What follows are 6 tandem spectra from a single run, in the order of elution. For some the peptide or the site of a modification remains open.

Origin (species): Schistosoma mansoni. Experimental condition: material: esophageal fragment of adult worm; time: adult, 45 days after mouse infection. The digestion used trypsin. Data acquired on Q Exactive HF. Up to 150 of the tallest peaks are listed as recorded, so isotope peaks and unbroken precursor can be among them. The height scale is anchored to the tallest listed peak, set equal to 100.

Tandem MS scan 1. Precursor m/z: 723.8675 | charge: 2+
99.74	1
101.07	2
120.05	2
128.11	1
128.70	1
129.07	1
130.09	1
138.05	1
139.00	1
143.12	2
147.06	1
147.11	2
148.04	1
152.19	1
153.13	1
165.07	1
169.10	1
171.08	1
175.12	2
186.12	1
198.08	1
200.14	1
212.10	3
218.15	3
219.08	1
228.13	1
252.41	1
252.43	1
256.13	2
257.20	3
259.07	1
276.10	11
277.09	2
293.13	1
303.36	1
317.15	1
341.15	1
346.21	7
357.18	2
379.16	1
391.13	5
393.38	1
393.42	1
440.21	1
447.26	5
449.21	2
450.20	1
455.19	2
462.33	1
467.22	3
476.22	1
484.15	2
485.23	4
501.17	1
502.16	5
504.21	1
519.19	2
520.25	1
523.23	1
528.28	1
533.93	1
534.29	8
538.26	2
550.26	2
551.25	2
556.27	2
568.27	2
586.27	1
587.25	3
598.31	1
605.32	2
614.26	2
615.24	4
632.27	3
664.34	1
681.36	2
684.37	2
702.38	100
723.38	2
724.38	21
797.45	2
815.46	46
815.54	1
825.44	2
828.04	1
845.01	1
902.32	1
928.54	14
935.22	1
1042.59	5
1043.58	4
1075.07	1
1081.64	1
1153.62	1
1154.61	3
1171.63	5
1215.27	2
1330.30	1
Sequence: GAM[Oxidation]Q[Deamidated]NIIPASTGAAK
Certainty: 95%
Competing matches: GAM[Oxidation]QN[Deamidated]IIPASTGAAK 5%
The peaks do not settle the modification site.
Precursor mass error: +1.4 ppm
Share of listed intensity explained: 73%
Bonds covered: 12 of 14
Measured neutral mass: 1445.720 Da
What each peak is (top candidate): a2+ at 101.07, b2+ at 129.07, y1-NH3+ at 130.09, y1+ at 147.11, int(PA) at 169.10, y2-H2O+ at 200.14, b3-CH4SO+ at 212.10, y2+ at 218.15, int(AM[Oxidation]) at 219.08, int(NI) at 228.13, int(PAS) at 256.13, b3+ at 276.10, int(M[Oxidation]Q[Deamidated]) at 277.09, int(ASTG) at 317.15, b4-CH4SO+ at 341.15, y4+ at 346.21, int(Q[Deamidated]NI) at 357.18, int(M[Oxidation]Q[Deamidated]N) at 391.13, y5+ at 447.26, b5-CH4SO+ at 455.19, int(PASTGA) at 485.23, b5-H2O+ at 501.17, b5-NH3+ at 502.16, int(M[Oxidation]Q[Deamidated]NI) at 504.21, b5+ at 519.19, y6+ at 534.29, b6-CH4SO+ at 568.27, y7+ at 605.32, b6-H2O+ at 614.26, b6-NH3+ at 615.24, b6+ at 632.27, b7-CH4SO+ at 681.36, y8-H2O+ at 684.37, y8+ at 702.38, y9-H2O+ at 797.45, y9+ at 815.46, y10+ at 928.54, y11+ at 1042.59, y12-H2O+ at 1153.62, y12-NH3+ at 1154.61, y12+ at 1171.63

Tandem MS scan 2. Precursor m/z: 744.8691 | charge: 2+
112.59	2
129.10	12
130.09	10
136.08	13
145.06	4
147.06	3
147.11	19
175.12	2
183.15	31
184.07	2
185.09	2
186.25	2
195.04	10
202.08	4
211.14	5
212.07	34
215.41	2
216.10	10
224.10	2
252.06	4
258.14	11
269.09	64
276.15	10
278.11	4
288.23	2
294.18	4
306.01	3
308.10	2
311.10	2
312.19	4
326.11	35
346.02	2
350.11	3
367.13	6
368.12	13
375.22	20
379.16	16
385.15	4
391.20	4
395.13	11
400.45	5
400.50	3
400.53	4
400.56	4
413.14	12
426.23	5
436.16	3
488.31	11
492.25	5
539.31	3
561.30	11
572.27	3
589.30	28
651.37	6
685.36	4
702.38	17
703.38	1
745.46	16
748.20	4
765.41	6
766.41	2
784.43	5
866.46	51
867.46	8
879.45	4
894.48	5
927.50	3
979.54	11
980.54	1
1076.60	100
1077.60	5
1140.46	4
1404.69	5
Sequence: N[Ammonia-loss]NGGSPITNYIVEK
Certainty: 35%
Competing matches: NN[Ammonia-loss]GGSPITNYIVEK 35%
The peaks do not settle the modification site.
Measured neutral mass: 1487.724 Da
What each peak is (top candidate): y1-H2O+ at 129.10, y1-NH3+ at 130.09, immonium Y at 136.08, int(GS) at 145.06, y1+ at 147.11, int(PI-CO) at 183.15, a2+ at 184.07, int(SP) at 185.09, b2-NH3+ at 195.04, int(GGS) at 202.08, int(PI) at 211.14, b2+ at 212.07, int(TN) at 216.10, b3-NH3+ at 252.06, y2-H2O+ at 258.14, b3+ at 269.09, y2+ at 276.15, int(NY) at 278.11, int(PIT-H2O) at 294.18, b4-H2O+ at 308.10, int(PIT) at 312.19, b4+ at 326.11, y3+ at 375.22, int(TNY) at 379.16, a5+ at 385.15, int(NYI) at 391.20, b5-H2O+ at 395.13, b5+ at 413.14, int(PITN) at 426.23, y4+ at 488.31, int(ITNY) at 492.25, int(PITNY) at 589.30, y5+ at 651.37, int(PITNYI) at 702.38, int(PITNYI) isotope at 703.38, y6+ at 765.41, y6+ isotope at 766.41, y7+ at 866.46, y7+ isotope at 867.46, y8+ at 979.54, y8+ isotope at 980.54, y9+ at 1076.60, y9+ isotope at 1077.60

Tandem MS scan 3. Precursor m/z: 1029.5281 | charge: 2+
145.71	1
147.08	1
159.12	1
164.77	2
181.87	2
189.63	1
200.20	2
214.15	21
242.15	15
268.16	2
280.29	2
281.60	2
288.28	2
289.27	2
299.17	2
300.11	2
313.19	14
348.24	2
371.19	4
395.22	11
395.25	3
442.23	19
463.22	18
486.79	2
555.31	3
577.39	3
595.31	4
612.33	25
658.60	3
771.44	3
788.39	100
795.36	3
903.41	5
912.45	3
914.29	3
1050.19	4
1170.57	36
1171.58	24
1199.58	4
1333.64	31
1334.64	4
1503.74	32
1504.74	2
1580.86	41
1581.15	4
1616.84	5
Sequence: [Carbamidomethyl]-AIAELGIYPAVDPLDSNSR
Certainty: 75%
Competing matches: -
Measured neutral mass: 2057.042 Da
What each peak is: a2+ at 214.15, b2+ at 242.15, int(PAV) at 268.16, b3+ at 313.19, int(AELG) at 371.19, b4+ at 442.23, y4+ at 463.22, b5+ at 555.31, b6+ at 612.33, y7+ at 788.39, y8+ at 903.41, y11+ at 1170.57, y12+ at 1333.64, y12+ isotope at 1334.64, y14+ at 1503.74, y14+ isotope at 1504.74, y15+ at 1616.84

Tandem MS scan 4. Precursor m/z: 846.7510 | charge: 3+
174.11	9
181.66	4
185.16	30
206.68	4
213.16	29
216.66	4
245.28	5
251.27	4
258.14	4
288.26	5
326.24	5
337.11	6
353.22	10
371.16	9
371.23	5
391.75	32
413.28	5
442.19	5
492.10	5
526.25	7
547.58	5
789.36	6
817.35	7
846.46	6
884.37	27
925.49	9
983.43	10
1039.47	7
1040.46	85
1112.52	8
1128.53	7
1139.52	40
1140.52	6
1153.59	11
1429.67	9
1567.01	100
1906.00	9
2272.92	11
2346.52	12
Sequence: VIISAPSADAPMFVVGVNEN[Deamidated]SYEK
Certainty: 50%
Competing matches: VIISAPSADAPMFVVGVN[Deamidated]ENSYEK 40%
The peaks do not settle the modification site.
Measured neutral mass: 2537.231 Da
What each peak is (top candidate): a2+ at 185.16, b2+ at 213.16, y2-H2O+ at 258.14, b3+ at 326.24, int(PSAD) at 371.16, b4+ at 413.28, int(PSADA) at 442.19, y4+ at 526.25, y7+ at 884.37, y8+ at 983.43, y9+ at 1040.46, y10+ at 1139.52, y10+ isotope at 1140.52, b12+ at 1153.59

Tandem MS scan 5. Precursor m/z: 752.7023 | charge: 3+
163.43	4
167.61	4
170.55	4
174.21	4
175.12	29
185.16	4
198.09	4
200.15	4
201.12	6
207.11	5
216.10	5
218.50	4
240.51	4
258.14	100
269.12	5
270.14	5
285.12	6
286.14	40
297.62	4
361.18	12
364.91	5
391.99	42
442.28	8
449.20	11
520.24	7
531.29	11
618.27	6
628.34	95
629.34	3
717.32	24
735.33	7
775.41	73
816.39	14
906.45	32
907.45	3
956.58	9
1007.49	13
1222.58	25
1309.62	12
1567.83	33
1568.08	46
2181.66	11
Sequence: [Carbamidomethyl]-DLYANTVLSGGTTMFPGIADR
Certainty: 65%
Competing matches: D[Carbamidomethyl]LYANTVLSGGTTMFPGIADR 5%
The peaks do not settle the modification site.
Measured neutral mass: 2255.085 Da
What each peak is (top candidate): y1+ at 175.12, int(NT-H2O) at 198.09, int(TV) at 201.12, int(NT) at 216.10, a2+ at 258.14, b2+ at 286.14, y3+ at 361.18, b3+ at 449.20, b4+ at 520.24, y5+ at 531.29, y6+ at 628.34, y6+ isotope at 629.34, b6-H2O+ at 717.32, b6+ at 735.33, y7+ at 775.41, b7-H2O+ at 816.39, y8+ at 906.45, y8+ isotope at 907.45, y9+ at 1007.49, y12+ at 1222.58, y13+ at 1309.62

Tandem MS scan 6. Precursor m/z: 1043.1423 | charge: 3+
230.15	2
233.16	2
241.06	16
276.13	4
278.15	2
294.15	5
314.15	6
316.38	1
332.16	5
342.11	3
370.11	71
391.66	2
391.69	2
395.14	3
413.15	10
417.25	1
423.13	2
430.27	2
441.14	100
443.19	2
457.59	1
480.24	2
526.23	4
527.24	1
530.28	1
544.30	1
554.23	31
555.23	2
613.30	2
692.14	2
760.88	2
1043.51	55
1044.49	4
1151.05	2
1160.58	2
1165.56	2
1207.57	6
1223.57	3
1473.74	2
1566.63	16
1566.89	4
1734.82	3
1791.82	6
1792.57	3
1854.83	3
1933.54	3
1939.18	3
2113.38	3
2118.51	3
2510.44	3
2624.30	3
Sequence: C[Pyro-carbamidomethyl]PEALFQPSFLGMESAGVHETTFNSIM[Oxidation]K
Certainty: 25%
Competing matches: C[Pyro-carbamidomethyl]PEALFQPSFLGM[Oxidation]ESAGVHETTFNSIMK 15%
The peaks do not settle the modification site.
Measured neutral mass: 3126.405 Da
What each peak is (top candidate): y2-CH4SO+ at 230.15, b2+ at 241.06, int(FQ) at 276.13, y2+ at 294.15, int(PSF-H2O) at 314.15, int(PSF) at 332.16, a3+ at 342.11, b3+ at 370.11, a4+ at 413.15, b4-H2O+ at 423.13, y4-CH4SO+ at 430.27, b4+ at 441.14, a5+ at 526.23, a5+ isotope at 527.24, y5-CH4SO+ at 544.30, b5+ at 554.23, b5+ isotope at 555.23, y10+ at 1223.57, y14-CH4SO+ at 1473.74, y17+ at 1854.83